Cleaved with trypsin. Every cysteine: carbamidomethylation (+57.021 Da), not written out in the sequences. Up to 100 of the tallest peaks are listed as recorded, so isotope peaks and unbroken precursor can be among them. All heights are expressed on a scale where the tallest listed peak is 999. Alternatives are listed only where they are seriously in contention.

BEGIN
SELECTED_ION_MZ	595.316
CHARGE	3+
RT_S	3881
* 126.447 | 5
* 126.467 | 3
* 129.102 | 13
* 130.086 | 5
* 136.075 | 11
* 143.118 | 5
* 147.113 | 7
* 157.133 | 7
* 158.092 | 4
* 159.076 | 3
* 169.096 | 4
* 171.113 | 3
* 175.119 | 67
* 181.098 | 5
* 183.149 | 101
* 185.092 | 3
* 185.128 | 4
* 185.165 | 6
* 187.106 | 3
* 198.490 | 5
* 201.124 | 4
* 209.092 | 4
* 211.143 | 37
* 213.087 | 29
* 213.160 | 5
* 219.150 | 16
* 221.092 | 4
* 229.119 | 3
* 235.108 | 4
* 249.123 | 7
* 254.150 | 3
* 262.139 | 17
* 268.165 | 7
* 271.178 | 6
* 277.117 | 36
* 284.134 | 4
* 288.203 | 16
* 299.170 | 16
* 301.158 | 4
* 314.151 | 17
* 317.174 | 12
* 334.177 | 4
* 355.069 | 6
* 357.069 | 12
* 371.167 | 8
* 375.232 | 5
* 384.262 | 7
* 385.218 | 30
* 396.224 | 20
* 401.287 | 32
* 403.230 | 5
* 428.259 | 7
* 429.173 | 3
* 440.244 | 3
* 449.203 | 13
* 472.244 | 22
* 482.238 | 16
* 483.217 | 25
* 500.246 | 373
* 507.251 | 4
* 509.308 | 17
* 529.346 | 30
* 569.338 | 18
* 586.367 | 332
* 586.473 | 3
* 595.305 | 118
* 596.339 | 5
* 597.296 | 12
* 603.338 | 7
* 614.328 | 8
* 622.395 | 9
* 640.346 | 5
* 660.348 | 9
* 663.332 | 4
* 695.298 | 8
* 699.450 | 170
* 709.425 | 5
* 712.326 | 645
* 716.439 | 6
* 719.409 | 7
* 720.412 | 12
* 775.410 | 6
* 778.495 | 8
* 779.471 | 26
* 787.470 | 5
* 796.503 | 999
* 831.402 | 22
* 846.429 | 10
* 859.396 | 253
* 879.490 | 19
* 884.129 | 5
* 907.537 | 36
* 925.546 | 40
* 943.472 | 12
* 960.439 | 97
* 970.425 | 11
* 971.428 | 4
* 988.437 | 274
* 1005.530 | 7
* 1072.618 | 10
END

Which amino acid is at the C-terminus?
Arginine, i.e. R.

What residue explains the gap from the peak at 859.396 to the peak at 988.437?
The two peaks differ by 129.041; this matches glutamate (E), residue mass 129.043.

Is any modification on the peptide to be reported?
No, none.

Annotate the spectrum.
y1+ +R = 175.119, y2+ +I = 288.203, y3+ +L = 401.287, y4+ +Q = 529.346, y5+ +G = 586.367, y6+ +L = 699.450, y7+ +P = 796.503, y8+ +E = 925.546, y9+ +F = 1072.618, b3+ +RVE = 385.218, b4+ +D = 500.246, b5+ +P = 597.296, b6+ +D = 712.326, b7+ +F = 859.396, b8+ +E = 988.437, y1-NH3+ = 158.092, y2-NH3+ = 271.178, y3-NH3+ = 384.262, y5-NH3+ = 569.338, y7-NH3+ = 779.471, y8-H2O+ = 907.537, b4-H2O+ = 482.238, b4-NH3+ = 483.217, b6-NH3+ = 695.298, b8-H2O+ = 970.425, a7+ = 831.402, a8+ = 960.439, int(LG-CO) = 143.118, int(LG) = 171.113, int(PL-CO) = 183.149, int(DP-CO) = 185.092, int(VE-CO) = 201.124, int(PL) = 211.143, int(DP) = 213.087, int(VE) = 229.119, int(FE-CO) = 249.123, int(PLG) = 268.165, int(FE) = 277.117, int(LGQ) = 299.170, int(PLGQ) = 396.224, int(PLGQL) = 509.308, int(PLGQLI) = 622.395, b8-H2O+ iso1 = 971.428

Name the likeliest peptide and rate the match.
{"RVEDPDFEPLGQLIR": "99%"}

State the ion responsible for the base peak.
The signal at m/z 796.503 is annotated y7+: the last 7 residues (PLGQLIR), charge 1+.